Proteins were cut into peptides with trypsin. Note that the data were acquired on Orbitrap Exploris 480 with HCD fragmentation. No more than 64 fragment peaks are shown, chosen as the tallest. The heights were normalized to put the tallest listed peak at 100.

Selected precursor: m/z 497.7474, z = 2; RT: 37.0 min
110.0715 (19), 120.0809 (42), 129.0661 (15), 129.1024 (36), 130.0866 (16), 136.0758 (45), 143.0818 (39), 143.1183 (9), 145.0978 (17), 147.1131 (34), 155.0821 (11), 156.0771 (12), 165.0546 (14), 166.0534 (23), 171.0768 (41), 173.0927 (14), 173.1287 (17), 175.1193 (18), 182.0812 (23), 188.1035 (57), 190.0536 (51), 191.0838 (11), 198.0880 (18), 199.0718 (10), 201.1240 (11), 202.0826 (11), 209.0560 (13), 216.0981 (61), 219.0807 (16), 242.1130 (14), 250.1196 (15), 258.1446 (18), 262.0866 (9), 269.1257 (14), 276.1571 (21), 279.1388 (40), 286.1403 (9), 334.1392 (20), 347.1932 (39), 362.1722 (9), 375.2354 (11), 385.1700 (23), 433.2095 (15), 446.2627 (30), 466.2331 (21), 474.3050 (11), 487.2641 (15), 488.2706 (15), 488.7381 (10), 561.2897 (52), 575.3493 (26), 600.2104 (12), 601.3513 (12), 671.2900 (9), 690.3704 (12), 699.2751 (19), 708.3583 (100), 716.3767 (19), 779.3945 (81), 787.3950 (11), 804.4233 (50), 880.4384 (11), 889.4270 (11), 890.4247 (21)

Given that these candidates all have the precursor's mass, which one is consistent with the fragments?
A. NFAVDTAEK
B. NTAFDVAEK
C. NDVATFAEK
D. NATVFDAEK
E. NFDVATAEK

Choice B (NTAFDVAEK).

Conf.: secure, 99%
Explained peaks: 147.11 is y1 +K; 276.16 is y2 +E; 347.19 is y3 +A; 446.26 is y4 +V; 561.29 is y5 +D; 708.36 is y6 +F; 779.39 is y7 +A; 880.44 is y8 +T; 216.10 is b2 +NT; 129.10 is y1-H2O; 130.09 is y1-NH3; 258.14 is y2-H2O; 198.09 is b2-H2O; 199.07 is b2-NH3; 269.13 is b3-H2O; 188.10 is a2; 488.74 is precursor-H2O^2+; 145.10 is int. TA-CO; 155.08 is int. TA-H2O; 173.09 is int. TA; 286.14 is int. DVA; 334.14 is int. AFD; 362.17 is int. FDV; 433.21 is int. AFDV; 120.08 is imm(F)